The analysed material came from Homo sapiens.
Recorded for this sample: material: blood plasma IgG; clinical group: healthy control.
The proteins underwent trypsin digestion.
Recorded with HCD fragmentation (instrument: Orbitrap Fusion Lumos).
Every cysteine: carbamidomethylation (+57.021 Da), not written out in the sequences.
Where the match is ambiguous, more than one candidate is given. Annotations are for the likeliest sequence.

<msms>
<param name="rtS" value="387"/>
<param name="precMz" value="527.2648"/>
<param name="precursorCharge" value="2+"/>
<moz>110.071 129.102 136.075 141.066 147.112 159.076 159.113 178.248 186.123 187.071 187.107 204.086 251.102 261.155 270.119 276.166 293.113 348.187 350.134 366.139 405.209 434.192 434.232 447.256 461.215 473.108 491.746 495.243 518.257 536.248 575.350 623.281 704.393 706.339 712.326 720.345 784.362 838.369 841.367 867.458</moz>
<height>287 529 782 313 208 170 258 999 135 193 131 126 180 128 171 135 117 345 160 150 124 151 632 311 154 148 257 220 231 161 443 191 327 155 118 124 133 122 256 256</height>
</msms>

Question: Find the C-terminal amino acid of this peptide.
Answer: That is lysine (K).

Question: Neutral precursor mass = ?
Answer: 1052.515 Da, calculated as (m/z − 1.00728) × 2.

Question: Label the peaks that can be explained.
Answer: 147.112 (y1 +K) | 261.155 (y2 +N) | 348.187 (y3 +S) | 405.209 (y4 +G) | 491.746 (y9^2) | 706.339 (b7) | 129.102 (y1-H2O) | 518.257 (prec-H2O^2) | 136.075 (immonium Y)

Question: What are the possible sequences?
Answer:
  AVISYDGSNK: 98%

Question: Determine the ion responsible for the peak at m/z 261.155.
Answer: mz=261.155; ion=y2; description=the last 2 residues (NK), charge 1+

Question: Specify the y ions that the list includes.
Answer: y1, y2, y3, y4 and y9.